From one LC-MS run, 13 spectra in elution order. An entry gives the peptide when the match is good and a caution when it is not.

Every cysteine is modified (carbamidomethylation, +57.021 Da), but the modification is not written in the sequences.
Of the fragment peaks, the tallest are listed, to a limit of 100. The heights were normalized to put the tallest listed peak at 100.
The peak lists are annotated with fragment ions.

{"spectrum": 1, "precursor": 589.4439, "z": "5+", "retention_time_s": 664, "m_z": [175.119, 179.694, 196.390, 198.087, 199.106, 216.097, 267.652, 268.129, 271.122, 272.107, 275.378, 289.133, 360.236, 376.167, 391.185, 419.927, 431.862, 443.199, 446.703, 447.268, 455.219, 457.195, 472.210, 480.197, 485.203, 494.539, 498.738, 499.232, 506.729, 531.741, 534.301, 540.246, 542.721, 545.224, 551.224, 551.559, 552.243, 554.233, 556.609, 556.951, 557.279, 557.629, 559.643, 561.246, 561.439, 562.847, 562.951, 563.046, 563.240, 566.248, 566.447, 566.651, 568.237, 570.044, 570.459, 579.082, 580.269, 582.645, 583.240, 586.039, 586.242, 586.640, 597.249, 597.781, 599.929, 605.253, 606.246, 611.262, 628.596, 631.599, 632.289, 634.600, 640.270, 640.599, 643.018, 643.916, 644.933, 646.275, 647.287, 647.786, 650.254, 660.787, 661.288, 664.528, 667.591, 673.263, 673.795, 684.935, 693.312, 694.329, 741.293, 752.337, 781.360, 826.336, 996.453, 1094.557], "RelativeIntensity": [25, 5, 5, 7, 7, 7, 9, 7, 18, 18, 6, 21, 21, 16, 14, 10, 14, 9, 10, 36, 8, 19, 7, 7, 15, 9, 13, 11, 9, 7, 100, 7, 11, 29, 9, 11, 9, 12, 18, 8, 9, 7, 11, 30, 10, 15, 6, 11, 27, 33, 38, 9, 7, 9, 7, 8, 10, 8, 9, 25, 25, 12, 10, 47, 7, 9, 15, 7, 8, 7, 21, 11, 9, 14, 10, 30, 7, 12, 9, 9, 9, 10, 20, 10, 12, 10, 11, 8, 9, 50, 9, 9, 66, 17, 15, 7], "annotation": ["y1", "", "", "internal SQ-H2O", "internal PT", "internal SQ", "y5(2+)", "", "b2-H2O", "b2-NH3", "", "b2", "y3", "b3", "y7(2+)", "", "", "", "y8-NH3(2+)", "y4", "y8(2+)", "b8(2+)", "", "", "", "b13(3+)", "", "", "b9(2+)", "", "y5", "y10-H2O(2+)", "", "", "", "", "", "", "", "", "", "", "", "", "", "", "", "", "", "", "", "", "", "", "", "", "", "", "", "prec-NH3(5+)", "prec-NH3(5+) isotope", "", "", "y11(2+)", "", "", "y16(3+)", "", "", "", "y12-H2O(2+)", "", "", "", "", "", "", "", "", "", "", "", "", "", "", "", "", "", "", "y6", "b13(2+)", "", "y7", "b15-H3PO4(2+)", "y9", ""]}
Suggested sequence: CKSPTSDHVN(+0.98)GHCT(+79.97)SPTSQSCSSGKR
Posterior probability: 55%
Alternatives: CKSPTSDHVNGHCTS(+79.97)PTSQSCSSGKR with an M+1 precursor, probability 30%

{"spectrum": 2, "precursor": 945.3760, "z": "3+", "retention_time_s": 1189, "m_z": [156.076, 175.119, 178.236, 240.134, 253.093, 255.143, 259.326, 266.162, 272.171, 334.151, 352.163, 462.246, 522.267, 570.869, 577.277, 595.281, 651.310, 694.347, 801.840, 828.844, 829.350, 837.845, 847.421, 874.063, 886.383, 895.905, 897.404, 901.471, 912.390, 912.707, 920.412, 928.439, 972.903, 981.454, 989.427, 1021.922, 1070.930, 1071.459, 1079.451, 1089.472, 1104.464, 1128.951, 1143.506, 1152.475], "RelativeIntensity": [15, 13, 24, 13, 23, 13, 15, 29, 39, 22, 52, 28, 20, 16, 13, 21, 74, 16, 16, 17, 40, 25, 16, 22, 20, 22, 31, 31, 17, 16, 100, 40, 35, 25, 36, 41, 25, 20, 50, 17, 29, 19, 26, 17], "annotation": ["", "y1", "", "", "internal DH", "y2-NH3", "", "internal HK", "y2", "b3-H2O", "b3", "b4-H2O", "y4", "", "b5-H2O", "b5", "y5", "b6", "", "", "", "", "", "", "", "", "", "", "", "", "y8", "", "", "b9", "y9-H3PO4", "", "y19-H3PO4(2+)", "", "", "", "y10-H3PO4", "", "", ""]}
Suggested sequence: VDHKDVGTEPRS(+79.97)DDDS(+79.97)PGDESYPR with an M+1 precursor
Posterior probability: 55%
Alternatives: VDHKDVGT(+79.97)EPRSDDDS(+79.97)PGDESYPR with an M+1 precursor, probability 35%

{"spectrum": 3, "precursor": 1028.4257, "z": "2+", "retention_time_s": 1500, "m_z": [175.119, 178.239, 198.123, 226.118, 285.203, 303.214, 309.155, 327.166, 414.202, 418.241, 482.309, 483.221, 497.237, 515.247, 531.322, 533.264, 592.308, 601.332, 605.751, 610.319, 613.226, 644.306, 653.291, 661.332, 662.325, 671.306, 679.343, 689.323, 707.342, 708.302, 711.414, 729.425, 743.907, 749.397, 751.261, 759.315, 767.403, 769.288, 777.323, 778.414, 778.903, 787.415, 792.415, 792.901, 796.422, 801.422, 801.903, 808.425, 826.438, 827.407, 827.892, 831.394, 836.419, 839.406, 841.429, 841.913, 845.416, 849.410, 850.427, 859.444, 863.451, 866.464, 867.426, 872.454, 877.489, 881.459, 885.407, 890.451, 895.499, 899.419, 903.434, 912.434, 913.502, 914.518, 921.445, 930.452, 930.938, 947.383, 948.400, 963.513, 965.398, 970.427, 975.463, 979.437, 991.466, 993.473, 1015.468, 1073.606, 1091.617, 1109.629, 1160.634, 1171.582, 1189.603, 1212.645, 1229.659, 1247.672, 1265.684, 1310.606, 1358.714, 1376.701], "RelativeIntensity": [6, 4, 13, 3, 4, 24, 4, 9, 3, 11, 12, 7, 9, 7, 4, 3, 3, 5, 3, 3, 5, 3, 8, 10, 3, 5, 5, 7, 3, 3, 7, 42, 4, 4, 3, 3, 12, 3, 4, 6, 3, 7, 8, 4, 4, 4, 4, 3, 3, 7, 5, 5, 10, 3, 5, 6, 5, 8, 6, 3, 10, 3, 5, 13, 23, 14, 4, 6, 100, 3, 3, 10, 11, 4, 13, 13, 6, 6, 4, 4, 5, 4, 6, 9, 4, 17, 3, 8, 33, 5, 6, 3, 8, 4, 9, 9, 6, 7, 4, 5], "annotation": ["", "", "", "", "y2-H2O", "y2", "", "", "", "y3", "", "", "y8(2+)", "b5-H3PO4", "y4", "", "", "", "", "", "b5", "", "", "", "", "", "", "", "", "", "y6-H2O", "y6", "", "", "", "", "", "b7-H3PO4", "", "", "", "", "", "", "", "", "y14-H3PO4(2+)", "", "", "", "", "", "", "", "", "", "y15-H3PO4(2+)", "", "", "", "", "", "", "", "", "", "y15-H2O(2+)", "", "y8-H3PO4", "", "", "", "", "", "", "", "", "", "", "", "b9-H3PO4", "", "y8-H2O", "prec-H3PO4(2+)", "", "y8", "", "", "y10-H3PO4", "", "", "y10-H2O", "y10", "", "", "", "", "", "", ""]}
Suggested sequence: TS(+79.97)SKESS(+79.97)PVPS(+79.97)PTLDRK
Posterior probability: 30%
Alternatives: T(+79.97)SSKESS(+79.97)PVPS(+79.97)PTLDRK, probability 25%; TSS(+79.97)KESS(+79.97)PVPS(+79.97)PTLDRK, probability 15%; TS(+79.97)SKES(+79.97)SPVPS(+79.97)PTLDRK, probability 15%

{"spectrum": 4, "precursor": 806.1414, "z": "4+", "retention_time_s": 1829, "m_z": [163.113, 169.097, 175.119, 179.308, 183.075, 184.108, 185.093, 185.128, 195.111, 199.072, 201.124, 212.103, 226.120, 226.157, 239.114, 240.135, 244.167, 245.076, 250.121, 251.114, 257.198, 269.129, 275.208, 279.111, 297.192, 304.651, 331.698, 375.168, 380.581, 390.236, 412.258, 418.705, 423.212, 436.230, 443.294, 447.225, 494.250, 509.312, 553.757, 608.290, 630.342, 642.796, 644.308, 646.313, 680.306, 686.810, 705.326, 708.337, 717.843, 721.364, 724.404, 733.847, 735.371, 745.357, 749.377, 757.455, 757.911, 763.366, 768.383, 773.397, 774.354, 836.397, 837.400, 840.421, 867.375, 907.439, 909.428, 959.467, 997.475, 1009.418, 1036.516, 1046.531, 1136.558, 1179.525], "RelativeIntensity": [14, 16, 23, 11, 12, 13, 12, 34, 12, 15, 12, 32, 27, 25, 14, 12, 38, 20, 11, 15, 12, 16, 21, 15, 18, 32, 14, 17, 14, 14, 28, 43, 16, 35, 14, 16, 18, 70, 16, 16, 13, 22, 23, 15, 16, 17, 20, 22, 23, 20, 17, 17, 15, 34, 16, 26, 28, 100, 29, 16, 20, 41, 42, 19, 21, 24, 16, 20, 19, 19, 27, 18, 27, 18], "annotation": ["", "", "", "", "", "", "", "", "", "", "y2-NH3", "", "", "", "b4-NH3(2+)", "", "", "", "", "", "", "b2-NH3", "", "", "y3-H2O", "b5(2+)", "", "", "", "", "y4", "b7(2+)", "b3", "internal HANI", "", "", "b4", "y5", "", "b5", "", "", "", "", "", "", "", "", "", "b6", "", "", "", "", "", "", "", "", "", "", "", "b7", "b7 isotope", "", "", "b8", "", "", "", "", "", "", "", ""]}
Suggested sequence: REHANIDAQSGSQAPNPSTTIS(+79.97)PGKSPPPAK with an M+1 precursor
Posterior probability: 25%
Alternatives: REHANIDAQSGSQAPNPSTTISPGKS(+79.97)PPPAK with an M+1 precursor, probability 20%; REHANIDAQS(+79.97)GSQAPNPSTTISPGKSPPPAK with an M+1 precursor, probability 10%; REHANIDAQSGS(+79.97)QAPNPSTTISPGKSPPPAK with an M+1 precursor, probability 5%

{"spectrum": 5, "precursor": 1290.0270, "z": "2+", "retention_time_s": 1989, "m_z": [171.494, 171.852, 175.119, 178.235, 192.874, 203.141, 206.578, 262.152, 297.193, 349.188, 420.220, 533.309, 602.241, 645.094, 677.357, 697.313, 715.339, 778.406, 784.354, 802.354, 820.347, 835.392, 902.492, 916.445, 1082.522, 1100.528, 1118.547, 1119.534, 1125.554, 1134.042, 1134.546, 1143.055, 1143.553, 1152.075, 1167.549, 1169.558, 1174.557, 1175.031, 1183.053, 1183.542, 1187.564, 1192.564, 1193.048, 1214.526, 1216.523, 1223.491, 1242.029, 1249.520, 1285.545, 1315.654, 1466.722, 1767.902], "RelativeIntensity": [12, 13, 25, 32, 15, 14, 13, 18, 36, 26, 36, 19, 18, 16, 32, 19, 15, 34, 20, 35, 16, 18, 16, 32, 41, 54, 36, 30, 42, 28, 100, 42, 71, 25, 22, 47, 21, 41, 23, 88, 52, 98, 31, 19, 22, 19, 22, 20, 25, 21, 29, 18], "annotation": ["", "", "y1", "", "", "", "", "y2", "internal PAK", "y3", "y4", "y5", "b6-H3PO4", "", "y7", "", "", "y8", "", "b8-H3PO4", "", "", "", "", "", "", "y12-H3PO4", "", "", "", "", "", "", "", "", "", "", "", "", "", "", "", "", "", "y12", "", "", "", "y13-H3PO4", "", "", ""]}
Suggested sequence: S(+79.97)NSTETLSPAKS(+79.97)PS(+79.97)SSTGSIASSR
Posterior probability: 85%
Alternatives: SNS(+79.97)TETLSPAKS(+79.97)PS(+79.97)SSTGSIASSR, probability 15%

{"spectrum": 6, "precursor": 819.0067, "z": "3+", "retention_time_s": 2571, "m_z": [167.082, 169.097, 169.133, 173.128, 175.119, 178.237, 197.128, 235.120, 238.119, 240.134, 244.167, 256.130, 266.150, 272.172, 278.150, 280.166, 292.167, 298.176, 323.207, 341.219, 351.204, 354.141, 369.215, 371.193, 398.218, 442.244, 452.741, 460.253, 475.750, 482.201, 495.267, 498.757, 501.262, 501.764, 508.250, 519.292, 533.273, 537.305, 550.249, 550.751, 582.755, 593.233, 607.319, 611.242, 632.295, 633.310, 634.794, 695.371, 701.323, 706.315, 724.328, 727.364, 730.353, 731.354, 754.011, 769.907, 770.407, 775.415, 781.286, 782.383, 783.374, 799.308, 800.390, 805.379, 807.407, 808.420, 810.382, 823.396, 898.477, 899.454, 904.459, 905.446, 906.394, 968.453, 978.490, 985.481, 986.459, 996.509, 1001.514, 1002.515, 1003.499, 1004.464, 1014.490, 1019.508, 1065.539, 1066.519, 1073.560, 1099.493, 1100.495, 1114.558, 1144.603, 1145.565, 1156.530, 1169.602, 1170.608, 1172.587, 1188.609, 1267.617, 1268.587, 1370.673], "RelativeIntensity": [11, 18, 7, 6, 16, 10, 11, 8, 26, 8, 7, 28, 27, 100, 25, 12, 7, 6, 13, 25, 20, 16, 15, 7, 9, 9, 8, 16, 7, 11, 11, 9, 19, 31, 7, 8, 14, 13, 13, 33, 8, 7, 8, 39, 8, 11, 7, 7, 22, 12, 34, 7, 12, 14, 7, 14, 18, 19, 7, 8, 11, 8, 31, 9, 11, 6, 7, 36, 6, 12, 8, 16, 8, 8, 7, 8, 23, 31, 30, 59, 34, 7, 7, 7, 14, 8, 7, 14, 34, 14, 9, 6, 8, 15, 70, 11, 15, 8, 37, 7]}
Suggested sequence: no peptide assigned

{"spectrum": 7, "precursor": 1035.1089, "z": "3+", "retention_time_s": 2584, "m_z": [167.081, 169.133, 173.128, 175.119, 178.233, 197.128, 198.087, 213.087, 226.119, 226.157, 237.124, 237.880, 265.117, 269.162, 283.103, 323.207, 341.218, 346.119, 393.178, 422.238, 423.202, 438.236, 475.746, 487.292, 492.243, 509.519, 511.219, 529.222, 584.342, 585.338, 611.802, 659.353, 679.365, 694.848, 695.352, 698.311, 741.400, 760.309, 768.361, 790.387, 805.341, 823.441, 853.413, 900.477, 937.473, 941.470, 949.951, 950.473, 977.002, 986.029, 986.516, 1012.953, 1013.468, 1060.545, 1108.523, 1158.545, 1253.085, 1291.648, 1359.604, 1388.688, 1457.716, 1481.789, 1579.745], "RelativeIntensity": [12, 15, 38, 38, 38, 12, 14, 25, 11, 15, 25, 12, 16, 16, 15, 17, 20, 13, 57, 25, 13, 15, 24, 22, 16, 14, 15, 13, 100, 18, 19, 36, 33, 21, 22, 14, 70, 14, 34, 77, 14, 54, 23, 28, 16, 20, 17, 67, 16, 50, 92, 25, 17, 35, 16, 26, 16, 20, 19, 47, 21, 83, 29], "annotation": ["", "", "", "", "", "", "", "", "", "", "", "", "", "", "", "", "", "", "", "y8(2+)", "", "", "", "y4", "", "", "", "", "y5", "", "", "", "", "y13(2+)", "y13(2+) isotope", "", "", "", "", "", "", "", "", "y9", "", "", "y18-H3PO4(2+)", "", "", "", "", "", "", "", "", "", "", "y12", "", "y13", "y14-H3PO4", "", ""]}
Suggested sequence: GGSLGCQTETDPDTQS(+79.97)PPYMGATSPPKDK with an M+1 precursor
Posterior probability: 85%
Alternatives: n/a

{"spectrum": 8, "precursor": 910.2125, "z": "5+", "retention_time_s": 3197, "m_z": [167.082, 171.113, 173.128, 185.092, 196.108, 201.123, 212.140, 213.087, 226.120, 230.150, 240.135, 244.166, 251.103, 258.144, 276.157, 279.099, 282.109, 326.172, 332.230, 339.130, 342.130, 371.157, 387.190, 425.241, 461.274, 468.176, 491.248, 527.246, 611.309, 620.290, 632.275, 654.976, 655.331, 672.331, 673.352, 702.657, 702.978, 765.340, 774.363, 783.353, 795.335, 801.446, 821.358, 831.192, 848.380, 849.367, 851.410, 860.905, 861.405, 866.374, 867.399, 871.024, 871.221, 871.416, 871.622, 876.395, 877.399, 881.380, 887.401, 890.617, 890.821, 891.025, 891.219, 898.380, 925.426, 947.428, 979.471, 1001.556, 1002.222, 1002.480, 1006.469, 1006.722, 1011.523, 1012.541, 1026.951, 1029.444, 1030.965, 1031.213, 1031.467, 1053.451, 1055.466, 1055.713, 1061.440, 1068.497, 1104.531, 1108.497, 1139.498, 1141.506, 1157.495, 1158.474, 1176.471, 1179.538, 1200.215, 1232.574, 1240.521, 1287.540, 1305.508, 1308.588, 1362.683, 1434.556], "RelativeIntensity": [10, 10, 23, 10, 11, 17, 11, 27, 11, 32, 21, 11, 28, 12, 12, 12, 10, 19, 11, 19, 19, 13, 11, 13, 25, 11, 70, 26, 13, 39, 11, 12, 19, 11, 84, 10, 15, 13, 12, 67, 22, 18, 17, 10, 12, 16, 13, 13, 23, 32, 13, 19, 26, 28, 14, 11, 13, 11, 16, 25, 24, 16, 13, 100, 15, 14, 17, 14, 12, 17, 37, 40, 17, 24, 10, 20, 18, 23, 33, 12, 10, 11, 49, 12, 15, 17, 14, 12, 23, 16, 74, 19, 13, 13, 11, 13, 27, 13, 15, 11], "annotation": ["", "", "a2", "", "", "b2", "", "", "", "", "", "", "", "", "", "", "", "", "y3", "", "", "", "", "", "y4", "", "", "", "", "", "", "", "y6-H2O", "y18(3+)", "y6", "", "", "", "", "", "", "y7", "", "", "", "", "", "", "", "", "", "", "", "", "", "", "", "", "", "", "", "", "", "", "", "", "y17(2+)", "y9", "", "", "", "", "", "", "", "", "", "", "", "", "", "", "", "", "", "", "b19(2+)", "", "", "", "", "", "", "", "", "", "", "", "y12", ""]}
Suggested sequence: VTKPDLVHQEAVDKEES(+79.97)YES(+79.97)SGEHESLTMESLKPDEGKK with an M+1 precursor
Posterior probability: 10%
Alternatives: VTKPDLVHQEAVDKEES(+79.97)YESS(+79.97)GEHESLTMESLKPDEGKK with an M+1 precursor, probability 5%; VTKPDLVHQEAVDKEES(+79.97)YESSGEHES(+79.97)LTMESLKPDEGKK with an M+1 precursor, probability 5%; VTKPDLVHQEAVDKEES(+79.97)Y(+79.97)ESSGEHESLTMESLKPDEGKK with an M+1 precursor, probability 5%

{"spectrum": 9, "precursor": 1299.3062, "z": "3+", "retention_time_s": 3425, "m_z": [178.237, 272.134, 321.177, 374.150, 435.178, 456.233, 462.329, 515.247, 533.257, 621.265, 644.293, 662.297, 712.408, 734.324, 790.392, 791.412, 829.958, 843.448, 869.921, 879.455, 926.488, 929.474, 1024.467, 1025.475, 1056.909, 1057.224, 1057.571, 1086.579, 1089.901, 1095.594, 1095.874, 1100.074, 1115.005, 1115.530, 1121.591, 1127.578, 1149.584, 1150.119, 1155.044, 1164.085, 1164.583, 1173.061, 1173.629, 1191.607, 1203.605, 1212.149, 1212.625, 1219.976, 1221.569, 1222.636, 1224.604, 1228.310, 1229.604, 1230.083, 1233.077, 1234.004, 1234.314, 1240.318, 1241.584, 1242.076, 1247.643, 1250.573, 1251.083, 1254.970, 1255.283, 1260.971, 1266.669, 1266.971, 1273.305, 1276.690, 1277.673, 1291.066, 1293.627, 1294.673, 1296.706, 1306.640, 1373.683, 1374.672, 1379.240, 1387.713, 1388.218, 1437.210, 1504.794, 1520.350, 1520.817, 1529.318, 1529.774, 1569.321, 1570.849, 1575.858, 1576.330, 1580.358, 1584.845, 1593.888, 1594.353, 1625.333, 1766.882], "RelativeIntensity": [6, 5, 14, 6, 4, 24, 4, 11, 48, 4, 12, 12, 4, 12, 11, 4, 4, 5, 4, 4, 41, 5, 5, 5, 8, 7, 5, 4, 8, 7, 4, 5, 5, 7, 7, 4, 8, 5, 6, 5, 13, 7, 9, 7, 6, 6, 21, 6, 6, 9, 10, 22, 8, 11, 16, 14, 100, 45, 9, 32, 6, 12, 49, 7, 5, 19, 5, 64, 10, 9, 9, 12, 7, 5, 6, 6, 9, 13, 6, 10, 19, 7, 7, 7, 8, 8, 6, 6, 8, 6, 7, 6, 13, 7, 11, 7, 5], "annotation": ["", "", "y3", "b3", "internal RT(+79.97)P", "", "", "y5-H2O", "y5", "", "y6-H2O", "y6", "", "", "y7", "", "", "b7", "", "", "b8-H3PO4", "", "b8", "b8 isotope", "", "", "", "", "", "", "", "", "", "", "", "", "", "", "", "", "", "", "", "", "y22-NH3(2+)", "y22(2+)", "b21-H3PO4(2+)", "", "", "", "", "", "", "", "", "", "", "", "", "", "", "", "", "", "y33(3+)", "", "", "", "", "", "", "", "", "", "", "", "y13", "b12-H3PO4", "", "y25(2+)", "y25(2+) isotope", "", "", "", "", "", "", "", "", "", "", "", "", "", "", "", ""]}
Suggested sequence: MNQLLSRT(+79.97)PALS(+79.97)PQRPLTTQQPQSGTLKEPDSSK with an M+1 precursor
Posterior probability: 75%
Alternatives: MNQLLS(+79.97)RTPALS(+79.97)PQRPLTTQQPQSGTLKEPDSSK with an M+1 precursor, probability 10%

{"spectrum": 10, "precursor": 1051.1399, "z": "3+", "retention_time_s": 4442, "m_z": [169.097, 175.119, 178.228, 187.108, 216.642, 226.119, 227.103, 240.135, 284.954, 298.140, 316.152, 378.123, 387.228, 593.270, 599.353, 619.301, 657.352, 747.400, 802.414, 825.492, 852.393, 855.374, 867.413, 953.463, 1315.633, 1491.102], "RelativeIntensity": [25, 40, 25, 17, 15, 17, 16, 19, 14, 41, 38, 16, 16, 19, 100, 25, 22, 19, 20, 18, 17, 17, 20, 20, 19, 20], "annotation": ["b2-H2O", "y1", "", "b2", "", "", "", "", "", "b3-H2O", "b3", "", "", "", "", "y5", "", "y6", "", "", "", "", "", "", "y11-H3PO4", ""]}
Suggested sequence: VSEVIGTVSNTVAQNAS(+79.97)PTS(+79.97)WDKSVEER with an M+1 precursor
Posterior probability: 20%
Alternatives: VSEVIGTVSNTVAQNAS(+79.97)PT(+79.97)SWDKSVEER with an M+1 precursor, probability 10%

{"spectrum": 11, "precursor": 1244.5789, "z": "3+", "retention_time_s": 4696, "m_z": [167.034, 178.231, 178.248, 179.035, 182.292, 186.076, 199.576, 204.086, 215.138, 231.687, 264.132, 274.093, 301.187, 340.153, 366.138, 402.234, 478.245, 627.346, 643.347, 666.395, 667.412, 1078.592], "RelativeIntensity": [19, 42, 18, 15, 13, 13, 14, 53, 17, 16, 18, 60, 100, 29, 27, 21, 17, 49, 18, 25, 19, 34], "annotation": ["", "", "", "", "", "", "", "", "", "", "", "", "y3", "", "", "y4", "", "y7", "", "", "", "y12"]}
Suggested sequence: AMVADNSVGDIES(+79.97)PVTPSTPGSPPVS(+79.97)PGPLSPGATPGK with an M+1 precursor
Posterior probability: 15%
Alternatives: AMVADNSVGDIESPVT(+79.97)PSTPGSPPVS(+79.97)PGPLSPGATPGK with an M+1 precursor, probability 5%; AMVADNSVGDIESPVTPST(+79.97)PGSPPVS(+79.97)PGPLSPGATPGK with an M+1 precursor, probability 5%; AMVADNSVGDIESPVTPSTPGS(+79.97)PPVS(+79.97)PGPLSPGATPGK with an M+1 precursor, probability 5%

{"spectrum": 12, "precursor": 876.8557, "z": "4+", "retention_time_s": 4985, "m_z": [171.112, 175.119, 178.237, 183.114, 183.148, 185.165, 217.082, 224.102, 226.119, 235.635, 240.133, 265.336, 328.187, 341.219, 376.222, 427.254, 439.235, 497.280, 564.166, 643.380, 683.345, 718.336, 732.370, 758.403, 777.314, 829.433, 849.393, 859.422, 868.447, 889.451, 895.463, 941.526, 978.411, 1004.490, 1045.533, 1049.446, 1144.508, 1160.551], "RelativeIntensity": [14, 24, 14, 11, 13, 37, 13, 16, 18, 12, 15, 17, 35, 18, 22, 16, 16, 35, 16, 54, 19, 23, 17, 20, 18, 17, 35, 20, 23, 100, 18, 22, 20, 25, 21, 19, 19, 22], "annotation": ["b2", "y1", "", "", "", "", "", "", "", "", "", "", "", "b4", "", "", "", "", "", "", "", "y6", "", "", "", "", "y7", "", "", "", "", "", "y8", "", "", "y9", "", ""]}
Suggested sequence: LGGLLPAGGEN(+0.98)GPEAT(+79.97)DVS(+79.97)DEDEAAEMEDEAVR
Posterior probability: 55%
Alternatives: n/a

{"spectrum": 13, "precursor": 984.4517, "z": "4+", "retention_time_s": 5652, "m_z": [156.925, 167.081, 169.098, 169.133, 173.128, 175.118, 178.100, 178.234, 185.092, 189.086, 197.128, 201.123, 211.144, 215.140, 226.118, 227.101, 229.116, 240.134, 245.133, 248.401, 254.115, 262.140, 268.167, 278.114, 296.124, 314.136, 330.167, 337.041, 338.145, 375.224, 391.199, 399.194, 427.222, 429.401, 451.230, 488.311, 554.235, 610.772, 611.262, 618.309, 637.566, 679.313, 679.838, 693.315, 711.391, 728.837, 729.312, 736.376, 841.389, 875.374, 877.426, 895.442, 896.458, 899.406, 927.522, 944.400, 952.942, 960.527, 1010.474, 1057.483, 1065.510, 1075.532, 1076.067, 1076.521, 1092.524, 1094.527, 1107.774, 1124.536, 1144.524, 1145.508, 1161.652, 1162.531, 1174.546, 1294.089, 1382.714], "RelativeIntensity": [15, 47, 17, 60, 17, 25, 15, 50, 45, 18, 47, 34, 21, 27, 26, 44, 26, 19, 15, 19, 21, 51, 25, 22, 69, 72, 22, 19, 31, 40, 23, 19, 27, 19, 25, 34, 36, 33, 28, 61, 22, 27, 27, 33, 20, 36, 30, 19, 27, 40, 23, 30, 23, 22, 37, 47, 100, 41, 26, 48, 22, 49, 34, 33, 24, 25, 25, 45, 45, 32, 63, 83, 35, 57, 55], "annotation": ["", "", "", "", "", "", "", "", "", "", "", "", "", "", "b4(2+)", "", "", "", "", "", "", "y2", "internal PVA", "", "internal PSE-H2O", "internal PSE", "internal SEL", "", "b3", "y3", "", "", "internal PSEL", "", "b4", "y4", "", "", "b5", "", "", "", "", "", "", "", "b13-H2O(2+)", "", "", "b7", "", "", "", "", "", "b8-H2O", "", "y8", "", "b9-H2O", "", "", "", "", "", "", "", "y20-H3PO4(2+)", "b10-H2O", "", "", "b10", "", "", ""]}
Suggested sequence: AEHICTYSLSPSELPVASVEKDS(+79.97)PES(+79.97)PFEVIIDK with an M+1 precursor
Posterior probability: 40%
Alternatives: AEHICTYSLSPSELPVAS(+79.97)VEKDSPES(+79.97)PFEVIIDK with an M+1 precursor, probability 15%; AEHICTYSLSPSELPVAS(+79.97)VEKDS(+79.97)PESPFEVIIDK with an M+1 precursor, probability 10%

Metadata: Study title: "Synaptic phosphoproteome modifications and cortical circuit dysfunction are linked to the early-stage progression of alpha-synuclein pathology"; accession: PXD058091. Source species: Mus musculus. Experimental condition: strain: C57; material: sensorimotor cortex homogenate; treatment: monomeric alpha-synuclein (control); time: 3 months post-injection; extract: phosphopeptide enrichment (PolyMAC). Digestion was done with trypsin. These are HCD spectra acquired on Orbitrap Fusion Lumos.